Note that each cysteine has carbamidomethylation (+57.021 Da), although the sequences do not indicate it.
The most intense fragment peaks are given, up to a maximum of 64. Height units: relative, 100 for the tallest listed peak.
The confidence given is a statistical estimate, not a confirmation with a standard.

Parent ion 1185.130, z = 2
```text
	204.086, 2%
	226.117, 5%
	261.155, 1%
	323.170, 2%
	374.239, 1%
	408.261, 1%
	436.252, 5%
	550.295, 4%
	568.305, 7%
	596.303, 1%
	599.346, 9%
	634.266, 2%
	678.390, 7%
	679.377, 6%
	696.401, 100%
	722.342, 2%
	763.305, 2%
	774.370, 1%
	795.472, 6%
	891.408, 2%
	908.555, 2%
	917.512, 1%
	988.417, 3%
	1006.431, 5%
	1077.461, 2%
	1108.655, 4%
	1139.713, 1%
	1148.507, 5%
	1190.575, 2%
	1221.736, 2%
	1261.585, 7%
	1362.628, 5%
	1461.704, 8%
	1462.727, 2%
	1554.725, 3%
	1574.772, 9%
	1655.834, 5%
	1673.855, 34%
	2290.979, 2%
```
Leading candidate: STDKSDEKDAALTVLVPPQINK
How sure: high, 99%
Close rivals: nothing close
Modified residues: none
Monoisotopic mass: 2368.2486 Da
Share of listed intensity explained: 89%
Bond coverage: 14 of 21
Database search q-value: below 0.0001
Source protein: NCAM (MEDL_9544, A0A8S3QLI7)
Position in protein: 279-300
Organism: Mytilus edulis
Neutral mass: 2368.245 Da
Residues the ladder does not order: S1-D6, P18-Q19, N21-K22
Fragment assignments: y6 at 696.40 | b16 at 1673.86 | b15 at 1574.77 | y5 at 599.35 | b14 at 1461.70 | b12 at 1261.59 | y6-NH3 at 679.38 | y7 at 795.47 | b11 at 1148.51 | internal PQ at 226.12 | internal PPQI at 436.25 | b16-H2O at 1655.83 | b9 at 1006.43 | b13 at 1362.63 | internal PPQIN at 550.30 | y10 at 1108.66 | b9-H2O at 988.42 | b7 at 763.31 | y11 at 1221.74 | b6 at 634.27 | y8 at 908.56 | internal PPQ at 323.17 | b10 at 1077.46 | b8 at 891.41 | b14-H2O 2+ at 722.34 | y17-NH3 2+ at 917.51 | y3 at 374.24 | y2 at 261.16

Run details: The sample comes from Mytilus edulis. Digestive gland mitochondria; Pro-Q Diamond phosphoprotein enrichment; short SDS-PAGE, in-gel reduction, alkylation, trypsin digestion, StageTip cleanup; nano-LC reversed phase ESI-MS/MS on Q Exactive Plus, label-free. The sample: material: digestive gland mitochondria; extract: phosphoprotein enrichment; treatment: normoxic control. Digested with trypsin.